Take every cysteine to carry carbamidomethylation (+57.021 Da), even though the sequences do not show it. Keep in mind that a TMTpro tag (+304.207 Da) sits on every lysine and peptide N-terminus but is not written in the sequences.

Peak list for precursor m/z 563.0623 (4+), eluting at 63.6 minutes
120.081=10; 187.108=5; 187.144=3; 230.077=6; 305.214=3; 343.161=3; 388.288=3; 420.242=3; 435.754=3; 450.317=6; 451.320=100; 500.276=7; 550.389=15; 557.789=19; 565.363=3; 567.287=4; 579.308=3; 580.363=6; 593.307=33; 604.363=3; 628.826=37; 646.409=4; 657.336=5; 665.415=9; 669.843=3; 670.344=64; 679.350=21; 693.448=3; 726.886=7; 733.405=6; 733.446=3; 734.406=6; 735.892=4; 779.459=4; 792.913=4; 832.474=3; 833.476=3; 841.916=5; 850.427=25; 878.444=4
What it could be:
1) DLLSHEDAATLNDVK	0.99
Mods: only the fixed ones
Formula: C85[13C]14H163N21[15N]4O33
Theoretical neutral mass: 2248.2196 Da
Precursor mass error: +0.2 ppm
Matched intensity: 83%
Backbone bonds with an ion: 13 of 14
Protein match: Calcium uniporter protein, mitochondrial (Mcu, Q3UMR5)
Species: Mus musculus
Precursor neutral mass: 2248.220 Da
Residues the ladder does not order: none
Annotation: [(230.077, "internal ND"), (305.214, "tag ion"), (343.161, "internal LND"), (420.242, "b1"), (435.754, "b5²⁺"), (451.320, "y1"), (500.276, "b6²⁺"), (550.389, "y2"), (557.789, "b7²⁺"), (593.307, "b8²⁺"), (628.826, "b9²⁺"), (646.409, "b3"), (665.415, "y3"), (670.344, "b10-H2O²⁺"), (679.350, "b10²⁺"), (726.886, "b11-H2O²⁺"), (733.446, "b4"), (735.892, "b11²⁺"), (779.459, "y4"), (792.913, "b12²⁺"), (841.916, "b13-NH3²⁺"), (850.427, "b13²⁺")]
Looks chimeric with: DAIEVCLEK (3+, m/z 562.32): y2 580.363, b3 604.363, y3 693.448, b4 733.405, b5 832.474

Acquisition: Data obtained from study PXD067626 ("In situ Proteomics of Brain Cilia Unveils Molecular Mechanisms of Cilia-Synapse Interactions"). The sample analysed here came from Mus musculus. Sample conditions: extract: streptavidin-enriched biotinylated proteins; fraction: fraction 4. Enzyme: trypsin. The data were collected using HCD fragmentation.